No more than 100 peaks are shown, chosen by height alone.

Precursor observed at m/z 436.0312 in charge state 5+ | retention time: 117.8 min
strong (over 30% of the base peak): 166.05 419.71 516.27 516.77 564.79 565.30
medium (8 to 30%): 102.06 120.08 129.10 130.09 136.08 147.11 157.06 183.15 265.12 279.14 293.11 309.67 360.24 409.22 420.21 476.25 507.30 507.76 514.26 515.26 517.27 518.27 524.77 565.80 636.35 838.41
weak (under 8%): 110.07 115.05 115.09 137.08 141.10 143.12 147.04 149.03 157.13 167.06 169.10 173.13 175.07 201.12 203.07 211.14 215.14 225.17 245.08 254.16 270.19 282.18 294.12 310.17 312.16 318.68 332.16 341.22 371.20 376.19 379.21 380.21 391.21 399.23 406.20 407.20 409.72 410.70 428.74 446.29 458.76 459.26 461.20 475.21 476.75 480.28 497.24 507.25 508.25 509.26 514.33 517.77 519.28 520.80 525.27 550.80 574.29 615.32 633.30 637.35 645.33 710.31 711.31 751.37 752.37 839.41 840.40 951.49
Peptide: RLEDFRVDPPISDEFGRK (confident, 99%)
Modifications: none | Molecular formula: C96H150N28O30 | Theoretical neutral mass: 2175.1073 Da | Mass error: +5.7 ppm | Share of listed intensity explained: 71% | Protein: La-related protein 1B (LARP1B, Q659C4) | Protein positions: 842-859 | Neutral mass: 2175.120 Da
Peak labels: b8(2+) = 516.27, b9(2+) = 564.79, b8(2+) isotope = 516.77, y7(2+) = 419.71, b9(2+) isotope = 565.30, b4 = 514.26, Imm-F = 120.08, int(DFRV) = 518.27, b8(2+) 2nd isotope = 517.27, y7 = 838.41, b9(2+) 2nd isotope = 565.80, y5-H2O(2+) = 309.67, int(PI-CO) = 183.15, y8(2+) = 476.25, y7(2+) isotope = 420.21, y9(2+) = 524.77, y5 = 636.35, y4 = 507.30, b6(2+) = 409.22, y1 = 147.11, b4 isotope = 515.26, y3 = 360.24, Imm-E = 102.06, y1-H2O = 129.10, y1-NH3 = 130.09, y7 isotope = 839.41, int(SD) = 203.07, y6(2+) = 376.19, int(IS) = 201.12, int(DFRV) isotope = 519.28, y6 = 751.37, int(PI) = 211.14, b7(2+) = 458.76, int(SD-CO) = 175.07, b6(2+) isotope = 409.72, y5(2+) = 318.68, y9(2+) isotope = 525.27, y4(2+) = 254.16, b2 = 270.19, int(VDP) = 312.16, y5 isotope = 637.35, b8(2+) 3rd isotope = 517.77, int(IS-CO) = 173.13, y8(2+) isotope = 476.75, b4-NH3 = 497.24, b3 = 399.23, y8 = 951.49, int(ED) = 245.08, y6 isotope = 752.37, int(RVD) = 371.20, y7-H2O(2+) = 410.70, y5-H2O(2+) isotope = 310.17, b7(2+) isotope = 459.26

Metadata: The sample was taken from Homo sapiens. Sample details: method: Q Exactive, LC-MS/MS. The protease here was trypsin. Fragmentation: HCD.